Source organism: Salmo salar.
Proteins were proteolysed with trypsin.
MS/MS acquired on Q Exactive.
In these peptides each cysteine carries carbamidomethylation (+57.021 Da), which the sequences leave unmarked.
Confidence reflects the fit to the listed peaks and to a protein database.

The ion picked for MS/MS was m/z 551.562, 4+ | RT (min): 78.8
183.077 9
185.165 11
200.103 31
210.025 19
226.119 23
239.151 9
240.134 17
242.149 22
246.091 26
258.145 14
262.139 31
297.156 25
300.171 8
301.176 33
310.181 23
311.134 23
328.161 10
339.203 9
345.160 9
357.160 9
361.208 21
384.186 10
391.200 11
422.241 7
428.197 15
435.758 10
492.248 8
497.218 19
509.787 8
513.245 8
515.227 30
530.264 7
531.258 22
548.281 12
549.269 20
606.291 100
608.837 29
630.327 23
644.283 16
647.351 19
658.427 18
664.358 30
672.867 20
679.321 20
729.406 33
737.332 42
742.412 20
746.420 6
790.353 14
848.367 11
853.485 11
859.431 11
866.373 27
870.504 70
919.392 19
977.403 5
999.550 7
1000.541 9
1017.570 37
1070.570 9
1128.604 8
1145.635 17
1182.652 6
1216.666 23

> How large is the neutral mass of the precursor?
Using (m/z − 1.00728) × 4, the mass is 2202.219 Da.

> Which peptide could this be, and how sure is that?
{"QKQYVVLQAQFPDRLLEK": "99%"}

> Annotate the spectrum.
  239.151 b2-18
  240.134 b2-17
  258.145 y2-18
  328.161 QAQ internal
  391.200 QYV internal
  435.758 y7^2
  531.258 b4-17
  548.281 b4
  608.837 y10^2
  630.327 b5-17
  647.351 b5
  658.427 y5
  664.358 y11-17^2
  672.867 y11^2
  729.406 y12^2
  746.420 b6
  853.485 y7-17
  870.504 y7
  999.550 y8-18
  1000.541 y8-17
  1017.570 y8
  1128.604 y9-17
  1145.635 y9
  1216.666 y10

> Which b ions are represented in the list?
b4, b5 and b6.

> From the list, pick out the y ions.
y5, y7, y8, y9, y10, y11 and y12.